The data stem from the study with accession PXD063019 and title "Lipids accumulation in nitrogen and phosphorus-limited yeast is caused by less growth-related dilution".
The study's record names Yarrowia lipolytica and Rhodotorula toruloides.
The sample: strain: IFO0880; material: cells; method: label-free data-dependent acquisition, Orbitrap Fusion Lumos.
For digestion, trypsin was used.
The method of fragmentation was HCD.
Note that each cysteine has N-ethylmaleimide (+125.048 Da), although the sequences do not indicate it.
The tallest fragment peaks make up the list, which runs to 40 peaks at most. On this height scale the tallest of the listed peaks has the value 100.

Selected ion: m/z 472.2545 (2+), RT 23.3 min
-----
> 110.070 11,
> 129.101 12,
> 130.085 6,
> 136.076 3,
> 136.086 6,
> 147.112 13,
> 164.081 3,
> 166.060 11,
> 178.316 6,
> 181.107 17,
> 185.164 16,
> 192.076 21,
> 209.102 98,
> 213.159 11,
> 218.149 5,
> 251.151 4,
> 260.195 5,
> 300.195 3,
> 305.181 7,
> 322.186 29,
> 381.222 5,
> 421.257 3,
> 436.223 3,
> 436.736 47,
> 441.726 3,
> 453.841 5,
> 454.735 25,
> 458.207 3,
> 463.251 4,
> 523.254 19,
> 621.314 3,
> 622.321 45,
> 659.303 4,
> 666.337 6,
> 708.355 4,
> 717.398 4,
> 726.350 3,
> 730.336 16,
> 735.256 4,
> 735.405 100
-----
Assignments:
mz,ion
735.41,y7+
209.10,b2+
436.74,y8++
622.32,y6+
322.19,b3+
523.25,y5+
181.11,a2+
185.16,int. LV-CO
147.11,y1+
129.10,y1-H2O+
213.16,int. LV
110.07,imm. H
305.18,y3+
130.09,y1-NH3+
218.15,y2+
463.25,parent-H2O++
708.36,b7-H2O+
717.40,y7-H2O+
251.15,int. HL
726.35,b7+
421.26,b4+
436.22,y4+
621.31,b6-H2O+
Suggested sequence: AHLVSMSAK (prob. 99%)
Molecular formula: C40H70N12O12S; Theoretical neutral mass: 942.4957 Da; Mass error: -1.3 ppm; Matched intensity: 78%; Cleavages seen: 8 of 8; Precursor neutral mass: 942.494 Da; Order not fixed by the main ion series: none